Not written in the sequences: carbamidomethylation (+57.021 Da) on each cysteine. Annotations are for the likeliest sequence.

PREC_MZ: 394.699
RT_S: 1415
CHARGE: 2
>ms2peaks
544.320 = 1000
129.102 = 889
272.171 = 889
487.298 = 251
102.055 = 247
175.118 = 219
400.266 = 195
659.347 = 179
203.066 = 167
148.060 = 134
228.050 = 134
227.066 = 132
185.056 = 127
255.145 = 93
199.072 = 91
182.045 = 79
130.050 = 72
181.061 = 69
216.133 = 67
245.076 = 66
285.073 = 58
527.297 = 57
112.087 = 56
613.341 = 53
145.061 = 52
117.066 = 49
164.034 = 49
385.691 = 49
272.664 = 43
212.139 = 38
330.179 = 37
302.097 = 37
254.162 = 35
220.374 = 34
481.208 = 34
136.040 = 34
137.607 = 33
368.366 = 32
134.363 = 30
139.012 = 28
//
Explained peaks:
175.12,y1
272.17,y2
400.27,y3
487.30,y4
544.32,y5
272.66,y5++
659.35,y6
330.18,y6++
245.08,b2
302.10,b3
254.16,y2-H2O
255.15,y2-NH3
527.30,y5-NH3
227.07,b2-H2O
228.05,b2-NH3
285.07,b3-NH3
102.06,a1
385.69,precursor-H2O++
117.07,int GS-CO
145.06,int GS
216.13,int SK
112.09,imm R-NH3
Possible identities:
1. EN(deam)GSKPR (very high, 99%)
Modified residues: deamidation on N2; Molecular formula: C31H53N11O13; Intensity explained: 66%; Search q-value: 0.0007; Source protein: Low-density lipoprotein receptor (LDLR, P01130); Position in protein: 514-520; Protein's organism: Homo sapiens

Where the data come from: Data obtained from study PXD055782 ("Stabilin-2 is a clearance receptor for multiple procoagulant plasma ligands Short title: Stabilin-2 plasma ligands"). The sample comes from Homo sapiens. The sample: material: cultured cells incubated with human plasma; treatment: human plasma and biotin (TurboID proximity labeling); extract: streptavidin pull-down of biotinylated proteins. Proteolysis: trypsin. Acquisition: HCD on Q Exactive.